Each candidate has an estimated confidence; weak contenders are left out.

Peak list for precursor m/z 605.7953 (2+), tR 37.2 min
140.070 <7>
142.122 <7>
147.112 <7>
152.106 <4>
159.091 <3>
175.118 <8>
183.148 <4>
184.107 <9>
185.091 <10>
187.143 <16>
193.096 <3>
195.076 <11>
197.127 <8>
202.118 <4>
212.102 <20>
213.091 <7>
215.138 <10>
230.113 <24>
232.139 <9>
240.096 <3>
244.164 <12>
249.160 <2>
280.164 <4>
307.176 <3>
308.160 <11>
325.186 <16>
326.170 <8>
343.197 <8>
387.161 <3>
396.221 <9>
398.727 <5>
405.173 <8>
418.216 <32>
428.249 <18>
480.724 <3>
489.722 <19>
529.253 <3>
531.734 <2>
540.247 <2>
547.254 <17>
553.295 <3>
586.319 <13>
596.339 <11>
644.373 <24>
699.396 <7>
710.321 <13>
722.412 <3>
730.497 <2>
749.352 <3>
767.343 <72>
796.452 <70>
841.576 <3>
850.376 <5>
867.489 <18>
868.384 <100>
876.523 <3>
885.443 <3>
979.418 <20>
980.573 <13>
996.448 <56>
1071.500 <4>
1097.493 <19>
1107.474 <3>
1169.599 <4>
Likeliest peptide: LTQTGYEWGR
Estimated confidence: 99%
Mods: none
Formula: C54H79N15O17
Calculated mass: 1209.5778 Da
Error: -1.5 ppm
Share of listed intensity explained: 54%
Bond coverage: 9 of 9
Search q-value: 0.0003
Measured neutral mass: 1209.576 Da
Fragment assignments:
140.070 <7> <?>
142.122 <7> <?>
147.112 <7> <?>
152.106 <4> <?>
159.091 <3> <immonium W>
175.118 <8> <y1>
183.148 <4> <?>
184.107 <9> <?>
185.091 <10> <?>
187.143 <16> <a2>
193.096 <3> <?>
195.076 <11> <?>
197.127 <8> <b2-18>
202.118 <4> <?>
212.102 <20> <?>
213.091 <7> <?>
215.138 <10> <b2>
230.113 <24> <?>
232.139 <9> <y2>
240.096 <3> <?>
244.164 <12> <?>
249.160 <2> <?>
280.164 <4> <?>
307.176 <3> <?>
308.160 <11> <?>
325.186 <16> <b3-18>
326.170 <8> <b3-17>
343.197 <8> <b3>
387.161 <3> <?>
396.221 <9> <?>
398.727 <5> <?>
405.173 <8> <?>
418.216 <32> <y3>
428.249 <18> <?>
480.724 <3> <?>
489.722 <19> <y8-18^2>
529.253 <3> <y4-18>
531.734 <2> <?>
540.247 <2> <y9-18^2>
547.254 <17> <y4>
553.295 <3> <?>
586.319 <13> <?>
596.339 <11> <?>
644.373 <24> <?>
699.396 <7> <?>
710.321 <13> <y5>
722.412 <3> <?>
730.497 <2> <?>
749.352 <3> <?>
767.343 <72> <y6>
796.452 <70> <?>
841.576 <3> <?>
850.376 <5> <y7-18>
867.489 <18> <?>
868.384 <100> <y7>
876.523 <3> <?>
885.443 <3> <?>
979.418 <20> <y8-17>
980.573 <13> <?>
996.448 <56> <y8>
1071.500 <4> <?>
1097.493 <19> <y9>
1107.474 <3> <?>
1169.599 <4> <?>
Probably co-isolated: QTLAPIGTPSPK, charge 2, m/z 605.34; its peaks: y1 147.112, b2 230.113, y2 244.164, y4 428.249, y6 586.319, y7 699.396, y8 796.452, y9 867.489, y10 980.573

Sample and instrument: organism=Arabidopsis thaliana. Protein cleavage by trypsin.